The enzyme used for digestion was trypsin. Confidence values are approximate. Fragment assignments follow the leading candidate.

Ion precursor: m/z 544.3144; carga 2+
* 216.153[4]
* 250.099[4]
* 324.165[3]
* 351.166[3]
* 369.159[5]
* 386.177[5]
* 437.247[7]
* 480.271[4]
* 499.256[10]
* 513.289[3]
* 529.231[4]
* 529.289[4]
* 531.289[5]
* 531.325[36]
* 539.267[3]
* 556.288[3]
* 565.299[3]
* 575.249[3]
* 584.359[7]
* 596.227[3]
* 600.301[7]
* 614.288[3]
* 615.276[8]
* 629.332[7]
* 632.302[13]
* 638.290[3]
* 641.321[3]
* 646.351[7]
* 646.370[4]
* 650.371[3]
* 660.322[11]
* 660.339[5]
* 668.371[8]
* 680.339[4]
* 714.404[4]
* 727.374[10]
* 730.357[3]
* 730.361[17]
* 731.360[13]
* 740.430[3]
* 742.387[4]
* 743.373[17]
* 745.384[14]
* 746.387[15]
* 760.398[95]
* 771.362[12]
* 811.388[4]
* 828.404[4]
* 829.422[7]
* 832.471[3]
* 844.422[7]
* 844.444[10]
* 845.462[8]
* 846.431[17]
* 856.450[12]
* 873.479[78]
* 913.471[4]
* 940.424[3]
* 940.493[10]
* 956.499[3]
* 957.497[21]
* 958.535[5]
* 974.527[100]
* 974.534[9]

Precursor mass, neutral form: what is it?
First m/z − 1.00728, then × 2: 1086.614 Da.

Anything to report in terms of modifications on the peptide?
Negative.

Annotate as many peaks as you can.
386.177: internal NDR
437.247: y7^2
531.325: y4
646.351: y5
742.387: y6-18
743.373: y6-17
760.398: y6
856.450: y7-17
873.479: y7
957.497: y8-17
974.527: y8

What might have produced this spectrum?
ITLNDRLDK (0.99)

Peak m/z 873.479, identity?
Ion: y7. m/z: 873.479. Corresponds to the last 7 residues (LNDRLDK), charge 1+.

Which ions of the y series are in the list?
y4, y5, y6, y7 and y8.

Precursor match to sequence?
Calculation gives m/z 544.3089, hence an error of +10.0 ppm.

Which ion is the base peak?
Identity of m/z 974.527: y8 - the last 8 residues (TLNDRLDK), charge 1+.